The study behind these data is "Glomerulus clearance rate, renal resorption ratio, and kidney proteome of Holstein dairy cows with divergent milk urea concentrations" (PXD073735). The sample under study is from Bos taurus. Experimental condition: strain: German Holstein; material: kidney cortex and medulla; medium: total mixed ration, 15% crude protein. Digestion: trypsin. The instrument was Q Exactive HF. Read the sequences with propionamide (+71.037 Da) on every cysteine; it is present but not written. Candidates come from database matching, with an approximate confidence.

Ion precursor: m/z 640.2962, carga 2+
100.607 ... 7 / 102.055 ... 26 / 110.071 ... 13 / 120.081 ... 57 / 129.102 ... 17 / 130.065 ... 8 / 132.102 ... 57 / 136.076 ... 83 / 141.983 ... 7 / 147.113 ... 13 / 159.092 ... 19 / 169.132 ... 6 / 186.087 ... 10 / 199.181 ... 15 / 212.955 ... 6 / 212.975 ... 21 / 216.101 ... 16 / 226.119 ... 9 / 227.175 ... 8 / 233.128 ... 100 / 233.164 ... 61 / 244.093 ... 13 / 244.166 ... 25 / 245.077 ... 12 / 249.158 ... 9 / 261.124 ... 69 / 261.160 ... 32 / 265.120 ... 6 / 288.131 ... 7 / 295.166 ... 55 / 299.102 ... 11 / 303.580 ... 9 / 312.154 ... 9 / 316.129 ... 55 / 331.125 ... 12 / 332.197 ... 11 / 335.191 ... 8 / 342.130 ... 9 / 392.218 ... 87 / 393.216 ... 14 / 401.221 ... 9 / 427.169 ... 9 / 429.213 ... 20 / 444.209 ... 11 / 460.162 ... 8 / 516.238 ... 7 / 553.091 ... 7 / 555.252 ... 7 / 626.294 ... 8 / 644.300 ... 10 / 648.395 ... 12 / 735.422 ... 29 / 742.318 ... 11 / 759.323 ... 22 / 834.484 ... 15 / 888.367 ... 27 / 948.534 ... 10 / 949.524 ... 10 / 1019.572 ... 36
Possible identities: {"WELSQDEPYL": "99%"}
Mods: none | Molecular formula: C59H82N12O20 | Monoisotopic mass: 1278.5768 Da | Error: +0.8 ppm | Explained intensity: 40% | Bonds covered: 7 of 9 | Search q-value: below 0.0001 | Source protein: NADH dehydrogenase [ubiquinone] 1 alpha subcomplex subunit 7 (NDUFA7, Q05752) | Position in protein: 104-113 | Measured neutral mass: 1278.578 Da
Ion assignments:
132.102 y1
295.166 y2
392.218 y3
316.129 b2
429.213 b3
644.300 b5
759.323 b6
888.367 b7
626.294 b5-H2O
288.131 a2
401.221 a3
331.125 internal-SQD
342.130 internal-DEP
444.209 internal-LSQD
102.055 immonium E
136.076 immonium Y
159.092 immonium W